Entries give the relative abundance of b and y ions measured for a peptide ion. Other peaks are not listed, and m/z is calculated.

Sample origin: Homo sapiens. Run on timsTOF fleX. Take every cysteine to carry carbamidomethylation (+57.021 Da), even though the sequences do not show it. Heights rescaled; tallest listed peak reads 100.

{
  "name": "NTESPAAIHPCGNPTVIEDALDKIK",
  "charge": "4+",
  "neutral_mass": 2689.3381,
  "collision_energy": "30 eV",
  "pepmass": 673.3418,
  "peak_mz": [216.098, 344.224, 388.292, 432.173, 503.319, 522.800, 572.335, 616.403, 671.385, 675.299, 687.440, 774.349, 802.467, 931.509, 953.988, 1044.594, 1046.049, 1143.662, 1244.710, 1341.762],
  "relInt": [58, 43, 47, 100, 28, 79, 50, 65, 43, 48, 51, 62, 32, 34, 6, 66, 56, 26, 6, 29],
  "annotation": ["b2", "y6 2+", "y3", "b4", "y4", "y9 2+", "y10 2+", "y5", "y12 2+", "b13 2+", "y6", "b15 2+", "y7", "y8", "y17 2+", "y9", "y19 2+", "y10", "y11", "y12"]
}

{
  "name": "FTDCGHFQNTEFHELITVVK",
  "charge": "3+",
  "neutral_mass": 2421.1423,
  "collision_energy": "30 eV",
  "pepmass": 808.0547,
  "peak_mz": [433.169, 446.297, 543.321, 658.366, 669.264, 672.465, 801.508, 865.330, 875.849, 1039.457, 1088.991, 1138.526],
  "relInt": [79, 76, 78, 70, 63, 88, 85, 40, 69, 58, 36, 100],
  "annotation": ["b7 2+", "y4", "y9 2+", "y11 2+", "b11 2+", "y6", "y7", "b7", "b14 2+", "b17 2+", "b18 2+", "b19 2+"]
}

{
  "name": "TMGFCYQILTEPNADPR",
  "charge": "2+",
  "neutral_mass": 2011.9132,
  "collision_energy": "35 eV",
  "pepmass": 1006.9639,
  "peak_mz": [272.172, 572.279, 669.331, 888.338, 899.422, 1001.422, 1012.506, 1114.506, 1253.648, 1344.596, 1416.712],
  "relInt": [69, 48, 100, 32, 36, 41, 77, 9, 33, 37, 9],
  "annotation": ["y2", "y5", "y6", "b7", "y8", "b8", "y9", "b9", "y11", "b11", "y12"]
}

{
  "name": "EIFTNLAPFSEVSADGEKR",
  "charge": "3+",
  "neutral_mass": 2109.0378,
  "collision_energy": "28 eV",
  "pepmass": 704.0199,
  "peak_mz": [243.134, 303.214, 390.202, 489.278, 491.250, 539.262, 604.305, 661.323, 675.342, 696.841, 718.377, 753.383, 762.374, 789.414, 810.405, 860.929, 861.442, 934.463, 990.485, 1077.517, 1321.638],
  "relInt": [38, 38, 21, 28, 35, 37, 25, 87, 36, 100, 5, 28, 28, 18, 85, 42, 24, 44, 26, 37, 22],
  "annotation": ["b2", "y2", "b3", "y4", "b4", "y10 2+", "y5", "y12 2+", "y6", "y13 2+", "b6", "y14 2+", "y7", "b7", "y15 2+", "y16 2+", "y8", "y17 2+", "y9", "y10", "y12"]
}

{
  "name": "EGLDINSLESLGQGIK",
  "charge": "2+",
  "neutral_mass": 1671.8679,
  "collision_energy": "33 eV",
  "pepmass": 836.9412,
  "peak_mz": [260.197, 317.218, 415.182, 502.298, 528.266, 615.382, 642.309, 702.414, 729.341, 831.457, 842.425, 944.541, 971.468, 1031.573, 1058.500, 1145.616, 1258.700, 1373.727, 1413.686],
  "relInt": [77, 87, 69, 48, 89, 66, 23, 100, 38, 31, 27, 20, 52, 59, 40, 60, 30, 27, 10],
  "annotation": ["y2", "y3", "b4", "y5", "b5", "y6", "b6", "y7", "b7", "y8", "b8", "y9", "b9", "y10", "b10", "y11", "y12", "y13", "b14"]
}

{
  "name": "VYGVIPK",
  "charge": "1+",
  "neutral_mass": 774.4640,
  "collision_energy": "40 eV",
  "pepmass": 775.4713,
  "peak_mz": [320.160, 419.229, 513.340, 532.313, 629.366],
  "relInt": [74, 100, 21, 53, 46],
  "annotation": ["b3", "b4", "y5", "b5", "b6"]
}

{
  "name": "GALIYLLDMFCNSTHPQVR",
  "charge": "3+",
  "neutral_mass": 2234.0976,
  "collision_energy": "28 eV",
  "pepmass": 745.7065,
  "peak_mz": [242.150, 355.234, 499.299, 518.297, 549.759, 623.293, 631.381, 636.358, 688.814, 737.405, 744.465, 746.327, 802.869, 859.411, 940.943, 997.485, 1054.027, 1098.511, 1491.647],
  "relInt": [60, 25, 19, 16, 34, 56, 36, 23, 29, 28, 30, 52, 59, 70, 100, 40, 15, 20, 26],
  "annotation": ["b3", "b4", "y4", "b5", "y9 2+", "y10 2+", "b6", "y5", "y11 2+", "y6", "b7", "y12 2+", "y13 2+", "y14 2+", "y15 2+", "y16 2+", "y17 2+", "y9", "y12"]
}

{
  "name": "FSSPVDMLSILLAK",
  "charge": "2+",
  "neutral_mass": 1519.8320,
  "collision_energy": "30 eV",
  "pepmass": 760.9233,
  "peak_mz": [218.150, 235.108, 322.140, 331.234, 444.318, 518.261, 557.402, 633.288, 644.434, 757.518, 764.328, 877.412, 888.559, 964.444, 1003.586, 1199.707, 1286.739, 1374.734],
  "relInt": [34, 37, 28, 67, 40, 100, 31, 31, 35, 24, 23, 39, 17, 25, 28, 24, 28, 32],
  "annotation": ["y2", "b2", "b3", "y3", "y4", "b5", "y5", "b6", "y6", "y7", "b7", "b8", "y8", "b9", "y9", "y11", "y12", "b13"]
}